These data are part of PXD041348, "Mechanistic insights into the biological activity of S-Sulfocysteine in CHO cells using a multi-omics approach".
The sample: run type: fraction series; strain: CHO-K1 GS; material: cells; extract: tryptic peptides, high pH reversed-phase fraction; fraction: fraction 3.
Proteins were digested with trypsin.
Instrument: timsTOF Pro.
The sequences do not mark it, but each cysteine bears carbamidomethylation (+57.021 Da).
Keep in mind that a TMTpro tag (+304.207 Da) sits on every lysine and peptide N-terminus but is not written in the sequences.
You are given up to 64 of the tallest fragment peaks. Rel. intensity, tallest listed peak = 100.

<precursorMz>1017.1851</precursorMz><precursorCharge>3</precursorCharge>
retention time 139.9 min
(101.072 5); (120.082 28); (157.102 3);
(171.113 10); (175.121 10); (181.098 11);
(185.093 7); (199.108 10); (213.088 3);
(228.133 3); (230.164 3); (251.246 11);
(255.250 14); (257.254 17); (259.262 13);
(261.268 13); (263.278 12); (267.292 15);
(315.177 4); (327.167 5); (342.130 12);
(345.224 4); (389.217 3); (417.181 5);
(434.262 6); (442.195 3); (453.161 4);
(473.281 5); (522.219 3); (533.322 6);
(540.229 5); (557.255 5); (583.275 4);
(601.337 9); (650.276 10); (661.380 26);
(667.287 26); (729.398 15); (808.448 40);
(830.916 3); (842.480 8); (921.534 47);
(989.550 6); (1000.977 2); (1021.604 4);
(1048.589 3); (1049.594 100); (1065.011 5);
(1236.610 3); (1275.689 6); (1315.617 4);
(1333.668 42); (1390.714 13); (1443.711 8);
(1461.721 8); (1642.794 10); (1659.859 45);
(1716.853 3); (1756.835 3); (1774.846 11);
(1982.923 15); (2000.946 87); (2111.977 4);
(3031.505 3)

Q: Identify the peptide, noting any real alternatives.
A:
- EVQFLQPEDPTQPSCFLQQQGLR (confidence 99%)

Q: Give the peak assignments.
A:
m/z 101.07: Imm-Q
m/z 120.08: Imm-F
m/z 171.11: GL internal
m/z 175.12: y1
m/z 181.10: PT-H2O internal
m/z 185.09: PS internal
m/z 199.11: PT internal
m/z 213.09: DP internal
m/z 228.13: VQ internal
m/z 327.17: PTQ internal
m/z 342.13: PED internal
m/z 345.22: y3
m/z 389.22: QFL internal
m/z 442.20: DPTQ internal
m/z 473.28: y4
m/z 533.32: b2
m/z 540.23: PEDPT internal
m/z 601.34: y5
m/z 661.38: b3
m/z 729.40: y6
m/z 808.45: b4
m/z 842.48: y7
m/z 921.53: b5
m/z 989.55: y8
m/z 1000.98: y17 2+
m/z 1021.60: a6
m/z 1049.59: b6
m/z 1065.01: y18 2+
m/z 1236.61: y10
m/z 1275.69: b8
m/z 1333.67: y11
m/z 1390.71: b9
m/z 1443.71: y12-H2O
m/z 1461.72: y12
m/z 1642.79: y14-NH3
m/z 1716.85: b12
m/z 1756.84: y15-H2O
m/z 1774.85: y15
m/z 1982.92: y17-H2O
m/z 2000.95: y17
m/z 2111.98: y18-NH3